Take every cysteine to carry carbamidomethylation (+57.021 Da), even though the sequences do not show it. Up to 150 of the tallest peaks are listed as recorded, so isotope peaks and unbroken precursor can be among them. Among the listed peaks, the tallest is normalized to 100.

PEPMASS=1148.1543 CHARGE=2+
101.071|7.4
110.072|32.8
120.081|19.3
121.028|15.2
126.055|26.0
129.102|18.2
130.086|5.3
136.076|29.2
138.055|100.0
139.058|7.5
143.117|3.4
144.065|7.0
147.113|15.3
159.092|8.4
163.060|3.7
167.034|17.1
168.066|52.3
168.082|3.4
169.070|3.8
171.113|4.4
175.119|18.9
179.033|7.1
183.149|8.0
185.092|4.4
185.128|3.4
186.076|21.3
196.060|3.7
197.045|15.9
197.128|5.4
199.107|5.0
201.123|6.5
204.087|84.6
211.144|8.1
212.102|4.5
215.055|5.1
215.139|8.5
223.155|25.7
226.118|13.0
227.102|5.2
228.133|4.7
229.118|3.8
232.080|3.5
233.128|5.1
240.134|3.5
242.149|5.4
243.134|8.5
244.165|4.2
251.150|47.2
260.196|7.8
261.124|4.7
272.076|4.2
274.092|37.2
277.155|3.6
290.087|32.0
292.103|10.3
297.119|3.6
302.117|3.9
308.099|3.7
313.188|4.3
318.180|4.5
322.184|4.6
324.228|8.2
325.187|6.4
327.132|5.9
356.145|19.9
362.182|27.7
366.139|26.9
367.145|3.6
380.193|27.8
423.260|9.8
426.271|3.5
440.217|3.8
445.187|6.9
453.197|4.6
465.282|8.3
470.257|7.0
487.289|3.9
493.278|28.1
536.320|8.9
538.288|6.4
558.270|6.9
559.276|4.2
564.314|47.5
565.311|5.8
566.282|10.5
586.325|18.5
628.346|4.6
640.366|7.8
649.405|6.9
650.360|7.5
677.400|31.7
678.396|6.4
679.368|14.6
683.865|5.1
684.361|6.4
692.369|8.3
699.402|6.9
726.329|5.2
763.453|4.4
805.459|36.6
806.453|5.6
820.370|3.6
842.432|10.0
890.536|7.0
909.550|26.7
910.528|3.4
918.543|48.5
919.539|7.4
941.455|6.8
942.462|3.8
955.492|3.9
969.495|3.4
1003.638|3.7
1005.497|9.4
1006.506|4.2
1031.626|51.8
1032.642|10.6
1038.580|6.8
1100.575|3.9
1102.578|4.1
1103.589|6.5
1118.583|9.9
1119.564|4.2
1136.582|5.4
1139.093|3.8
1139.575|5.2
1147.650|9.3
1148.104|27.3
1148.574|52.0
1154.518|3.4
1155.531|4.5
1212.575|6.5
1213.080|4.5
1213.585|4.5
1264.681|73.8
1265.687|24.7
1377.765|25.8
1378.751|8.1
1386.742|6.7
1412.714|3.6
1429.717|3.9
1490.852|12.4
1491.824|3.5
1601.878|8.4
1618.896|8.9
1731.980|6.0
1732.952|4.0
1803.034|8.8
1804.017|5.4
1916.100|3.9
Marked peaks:
147.113  y1 +K
260.196  y2 +L
423.260  y3 +Y
586.325  y4 +Y
699.402  y5 +L
909.550  y7 +PL
1038.580  y8 +E
1264.681  y10 +PE
1377.765  y11 +L
1490.852  y12 +L
1618.896  y13 +Q
1731.980  y14 +I
1803.034  y15 +A
1916.100  y16 +I
251.150  b2 +HL
380.193  b3 +E
493.278  b4 +I
564.314  b5 +A
677.400  b6 +I
805.459  b7 +Q
918.543  b8 +L
1031.626  b9 +L
129.102  y1-H2O
130.086  y1-NH3
1601.878  y13-NH3
362.182  b3-H2O
223.155  a2
465.282  a4
536.320  a5
649.405  a6
183.149  int. LP-CO
185.128  int. IA
199.107  int. PE-CO
211.144  int. LP
215.139  int. LE-CO
227.102  int. PE
242.149  int. IQ
243.134  int. LE
277.155  int. LY
313.188  int. AIQ
324.228  int. LLP
327.132  int. YY
356.145  int. PEE
426.271  int. IAIQ
440.217  int. LYY
453.197  int. PEEP
487.289  int. PLLY
566.282  int. PEEPL
650.360  int. PLLYY
679.368  int. PEEPLL
101.071  imm(Q)
110.072  imm(H)
136.076  imm(Y)
919.539  b8 isotope
1265.687  y10 isotope
Call: HLEIAIQLLPEEPLLYYLK
Confidence in the match: firm, 99%
Runners-up: n/a
Mods: none
Monoisotopic mass: 2294.2926 Da
Precursor mass error: +0.6 ppm
Backbone bonds with an ion: 15 of 18
Neutral mass: 2294.294 Da
Stretches of unproven order: H1-L2, P10-E11, P13-L14

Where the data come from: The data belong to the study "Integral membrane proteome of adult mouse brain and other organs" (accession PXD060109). The sample was prepared from Mus musculus. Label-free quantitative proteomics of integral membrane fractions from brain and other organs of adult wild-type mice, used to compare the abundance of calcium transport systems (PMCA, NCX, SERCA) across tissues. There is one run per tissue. Sample conditions: genotype: wild type; material: lung; extract: integral membrane fraction (carbonate-extracted); time: adult. Protease for the digest: trypsin.